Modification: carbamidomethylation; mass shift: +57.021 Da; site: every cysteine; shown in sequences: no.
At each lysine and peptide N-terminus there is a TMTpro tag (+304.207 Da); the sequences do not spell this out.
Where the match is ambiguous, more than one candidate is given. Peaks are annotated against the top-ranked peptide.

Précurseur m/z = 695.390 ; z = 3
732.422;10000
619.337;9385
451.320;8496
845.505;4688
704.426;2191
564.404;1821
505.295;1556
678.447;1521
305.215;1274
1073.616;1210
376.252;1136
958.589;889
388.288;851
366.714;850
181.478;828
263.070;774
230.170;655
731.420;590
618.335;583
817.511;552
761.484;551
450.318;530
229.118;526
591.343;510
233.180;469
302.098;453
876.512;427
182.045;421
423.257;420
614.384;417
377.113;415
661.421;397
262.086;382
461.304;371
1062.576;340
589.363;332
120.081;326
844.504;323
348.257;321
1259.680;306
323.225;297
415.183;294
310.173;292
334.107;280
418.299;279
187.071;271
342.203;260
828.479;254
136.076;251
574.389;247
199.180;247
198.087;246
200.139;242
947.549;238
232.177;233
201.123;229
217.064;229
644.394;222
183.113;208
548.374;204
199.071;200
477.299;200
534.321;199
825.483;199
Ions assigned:
* 451.320 = y1 +K
* 564.404 = y2 +I
* 678.447 = y3 +N
* 825.483 = y4 +M(ox)
* 376.252 = b1 +A
* 505.295 = b2 +E
* 619.337 = b3 +N
* 732.422 = b4 +L
* 845.505 = b5 +L
* 958.589 = b6 +L
* 1073.616 = b7 +D
* 1259.680 = b9 +AD
* 661.421 = y3-17
* 761.484 = y4-64
* 876.512 = y5-64
* 947.549 = y6-64
* 1062.576 = y7-64
* 828.479 = b5-17
* 348.257 = a1
* 477.299 = a2
* 591.343 = a3
* 704.426 = a4
* 817.511 = a5
* 187.071 = internal-DA
* 201.123 = internal-LD-28
* 229.118 = internal-LD
* 262.086 = internal-M(ox)N
* 263.070 = internal-DM(ox)
* 302.098 = internal-DAD
* 334.107 = internal-ADM(ox)
* 342.203 = internal-LLD
* 377.113 = internal-DM(ox)N
* 415.183 = internal-LDAD
* 305.215 = intact tag
Suggested sequence: AENLLLDADM(ox)NIK, probability 0.99
Calculated mass: 2083.1480 Da; Share of listed intensity explained: 82%; Cleavages seen: 11 of 12; Neutral mass: 2083.148 Da

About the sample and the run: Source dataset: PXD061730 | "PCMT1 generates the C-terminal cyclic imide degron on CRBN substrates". Organisms in this study: Homo sapiens and Mus musculus. Sample details: run type: fraction series; material: hippocampus; tmt channels: wild type and Crbn knockout mice (4 each); fraction: 7. Protease for the digest: trypsin. Acquisition: HCD on Orbitrap Eclipse.